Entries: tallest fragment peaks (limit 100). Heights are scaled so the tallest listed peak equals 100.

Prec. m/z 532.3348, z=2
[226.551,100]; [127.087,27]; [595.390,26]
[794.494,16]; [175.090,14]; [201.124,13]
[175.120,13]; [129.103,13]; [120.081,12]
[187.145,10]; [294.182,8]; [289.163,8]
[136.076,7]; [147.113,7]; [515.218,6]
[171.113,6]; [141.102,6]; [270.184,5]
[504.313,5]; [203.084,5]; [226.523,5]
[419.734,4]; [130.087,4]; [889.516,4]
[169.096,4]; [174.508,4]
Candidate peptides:
- LGVAQPPLLR	90%
PTMs: none; Chemical formula: C49H86N14O12; Backbone bonds with an ion: 4 of 9; Observed mass: 1062.655 Da; Residues whose order the peaks leave open: L1-G2, A4-Q5, P6-L9
Peak identities:
b2: 171.113
y1: 175.120
b3: 270.184
y5: 595.390
y7: 794.494

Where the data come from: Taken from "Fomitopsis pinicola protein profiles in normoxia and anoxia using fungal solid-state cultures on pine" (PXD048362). Source organism: Fomitopsis pinicola. Proteins run briefly into SDS-PAGE, excised as a single band, trypsin digested; peptides analysed by LC-MS/MS on an Orbitrap (Q-Exactive HF / Exploris 480). Proteins were digested with trypsin. These spectra were measured on Orbitrap Exploris 480.